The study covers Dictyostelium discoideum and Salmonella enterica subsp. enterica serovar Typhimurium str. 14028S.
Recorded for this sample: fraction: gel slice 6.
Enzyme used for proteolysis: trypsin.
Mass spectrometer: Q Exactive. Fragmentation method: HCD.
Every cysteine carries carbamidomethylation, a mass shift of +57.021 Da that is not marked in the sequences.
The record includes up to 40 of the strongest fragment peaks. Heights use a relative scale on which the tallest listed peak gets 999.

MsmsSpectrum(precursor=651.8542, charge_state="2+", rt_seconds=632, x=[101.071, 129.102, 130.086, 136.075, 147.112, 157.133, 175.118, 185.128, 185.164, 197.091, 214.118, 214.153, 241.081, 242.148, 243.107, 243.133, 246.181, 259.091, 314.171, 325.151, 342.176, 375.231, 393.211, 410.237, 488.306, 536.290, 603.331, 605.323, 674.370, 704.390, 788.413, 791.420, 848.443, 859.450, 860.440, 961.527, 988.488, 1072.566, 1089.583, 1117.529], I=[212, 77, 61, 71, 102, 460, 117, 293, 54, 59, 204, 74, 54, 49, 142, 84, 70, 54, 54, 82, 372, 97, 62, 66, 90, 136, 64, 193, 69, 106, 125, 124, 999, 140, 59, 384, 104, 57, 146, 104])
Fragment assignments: imm(Q) (101.071), y1 (175.118), b2-NH3 (197.091), b2 (214.118), QI-CO internal (214.153), QI internal (242.148), NQ internal (243.107), b3-NH3 (325.151), b3 (342.176), y3 (375.231), y10-H2O(2+) (536.290), y5 (605.323), y6 (704.390), y7 (791.420), y8 (848.443), y9 (961.527), y10-NH3 (1072.566), y10 (1089.583)
Suggested sequence: VNQIGSVTESIR, probability 99%
Modified residues: none | Chemical formula: C54H95N17O20 | Monoisotopic mass: 1301.6939 Da | Precursor mass error: -0.1 ppm | Explained intensity: 61% | Protein: Enolase A (enoA, Q54RK5) | Organism: Dictyostelium discoideum